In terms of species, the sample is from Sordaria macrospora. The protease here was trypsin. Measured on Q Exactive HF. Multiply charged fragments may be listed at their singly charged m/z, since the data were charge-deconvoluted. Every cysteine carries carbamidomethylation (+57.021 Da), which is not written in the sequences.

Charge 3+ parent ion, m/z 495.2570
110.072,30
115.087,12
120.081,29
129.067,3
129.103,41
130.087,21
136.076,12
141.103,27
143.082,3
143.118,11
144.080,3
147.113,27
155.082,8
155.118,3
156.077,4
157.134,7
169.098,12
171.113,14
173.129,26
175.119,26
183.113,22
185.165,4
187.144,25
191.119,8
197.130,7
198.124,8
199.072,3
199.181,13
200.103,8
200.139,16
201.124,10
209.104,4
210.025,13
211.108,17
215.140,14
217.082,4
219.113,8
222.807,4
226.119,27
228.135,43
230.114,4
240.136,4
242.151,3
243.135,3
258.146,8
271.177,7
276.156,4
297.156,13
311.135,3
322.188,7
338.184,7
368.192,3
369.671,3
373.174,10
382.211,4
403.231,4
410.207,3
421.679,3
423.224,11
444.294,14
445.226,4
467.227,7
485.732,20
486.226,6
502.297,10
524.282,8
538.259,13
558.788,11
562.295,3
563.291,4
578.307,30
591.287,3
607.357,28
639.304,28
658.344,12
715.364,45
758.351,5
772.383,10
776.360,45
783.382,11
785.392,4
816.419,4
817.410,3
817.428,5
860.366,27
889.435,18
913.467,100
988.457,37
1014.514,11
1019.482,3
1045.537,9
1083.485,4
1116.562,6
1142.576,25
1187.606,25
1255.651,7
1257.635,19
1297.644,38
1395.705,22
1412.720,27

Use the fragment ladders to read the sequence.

The precursor's neutral mass is 1482.749 Da, given m/z 495.2570 and charge 3+.

Beginning at water plus a proton (19.018), read the y ions from the C-terminus:
y1 147.113: +128.095 = K
y2 276.156: +129.043 = E
y3 423.224: +147.068 = F
y5 639.304: +216.080 = a gap consistent with D + T, or E + S
y6 776.360: +137.056 = H
y7 889.435: +113.075 = L/I
y? 1045.537: +156.102 = a gap consistent with R, or G + V
y? 1116.562: +71.025 = A
y? 1187.606: +71.044 = A
y? 1412.720: +225.114 = a gap consistent with P + Q
From the final y ion to the whole peptide (MH+): 71.04 = A

b series | from N-terminus | start H+ (1.007):
b2 169.098: +168.091 = a gap consistent with A + P
b3 297.156: +128.058 = Q
b4 368.192: +71.036 = A

Given the precursor mass, the b ion at 169.098 and the y ion at 1412.720 break bonds that are 97.05 apart: P

Combined: APQAA[156.102 Da]LH[216.080 Da]FEK. These steps give only the mass of each gap. Each L may be isoleucine.

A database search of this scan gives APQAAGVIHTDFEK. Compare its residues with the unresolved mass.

The gap of 156.102 is GV, calculated 156.090.
The gap of 216.080 is TD, calculated 216.075.
Whole peptide: calculated 1482.747 Da, measured 1482.749.

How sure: 99%
Peak labels:
110.072  immonium H
120.081  immonium F
129.103  y1-H2O
130.087  y1-NH3
141.103  a2
147.113  y1
169.098  b2
200.103  internal-AAG
228.135  internal-AGV
258.146  y2-H2O
276.156  y2
297.156  b3
368.192  b4
423.224  y3
445.226  y7++
467.227  internal-IHTD
524.282  internal-PQAAGV
558.788  y10++
639.304  y5
658.344  y12++
758.351  y6-H2O
776.360  y6
889.435  y7
1045.537  y9
1116.562  y10
1187.606  y11
1297.644  y12-H2O
1395.705  y13-NH3
1412.720  y13